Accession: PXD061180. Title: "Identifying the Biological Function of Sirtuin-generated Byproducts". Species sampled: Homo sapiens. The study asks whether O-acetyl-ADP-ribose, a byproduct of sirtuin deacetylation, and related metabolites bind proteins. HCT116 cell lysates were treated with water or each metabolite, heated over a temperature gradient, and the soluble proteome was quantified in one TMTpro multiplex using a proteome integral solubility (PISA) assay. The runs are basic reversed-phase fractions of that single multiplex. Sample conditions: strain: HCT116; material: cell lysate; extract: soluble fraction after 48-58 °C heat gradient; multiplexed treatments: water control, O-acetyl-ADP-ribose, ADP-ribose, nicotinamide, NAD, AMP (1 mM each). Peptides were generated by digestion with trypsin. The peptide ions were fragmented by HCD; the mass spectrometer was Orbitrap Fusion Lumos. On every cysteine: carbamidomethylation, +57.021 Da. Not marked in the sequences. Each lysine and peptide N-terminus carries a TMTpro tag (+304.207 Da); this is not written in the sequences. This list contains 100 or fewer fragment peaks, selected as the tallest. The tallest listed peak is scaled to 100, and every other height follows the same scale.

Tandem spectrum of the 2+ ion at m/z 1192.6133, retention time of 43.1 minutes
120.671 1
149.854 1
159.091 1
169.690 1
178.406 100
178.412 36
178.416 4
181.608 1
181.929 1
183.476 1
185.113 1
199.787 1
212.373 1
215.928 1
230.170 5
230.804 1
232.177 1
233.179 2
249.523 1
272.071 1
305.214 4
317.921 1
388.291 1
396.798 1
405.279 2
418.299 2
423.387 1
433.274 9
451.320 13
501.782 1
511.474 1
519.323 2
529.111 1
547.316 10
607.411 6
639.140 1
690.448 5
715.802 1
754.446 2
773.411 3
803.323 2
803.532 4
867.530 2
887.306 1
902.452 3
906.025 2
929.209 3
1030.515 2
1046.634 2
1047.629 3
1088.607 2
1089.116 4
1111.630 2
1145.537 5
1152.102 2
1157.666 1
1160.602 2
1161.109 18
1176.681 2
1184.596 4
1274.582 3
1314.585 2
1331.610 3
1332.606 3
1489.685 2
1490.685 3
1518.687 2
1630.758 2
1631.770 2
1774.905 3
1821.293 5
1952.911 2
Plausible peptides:
- QNPEEQDEGWLM(+15.99)GVK (fairly high)
Modifications: oxidation on M12; Precursor mass error: +6.1 ppm; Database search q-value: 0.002; From protein: Myc box-dependent-interacting protein 1 (BIN1, O00499); Protein's organism: Homo sapiens; Neutral mass: 2383.212 Da; Termini: one end was not made by the enzyme
Peak labels:
W immonium: 159.091
tag ion: 305.214
a1: 405.279
b1: 433.274
y1: 451.320
a2: 519.323
b2: 547.316
y3: 607.411
y4-CH4SO: 690.448
y4: 754.446
b4: 773.411
y5-CH4SO: 803.532
y5: 867.530
b5: 902.452
b6: 1030.515
y7-CH4SO: 1046.634
b7: 1145.537
precursor-CH4SO^2+: 1160.602
b8: 1274.582
b9-NH3: 1314.585
b9: 1331.610
b9 M+1: 1332.606
b11: 1630.758
b11 M+1: 1631.770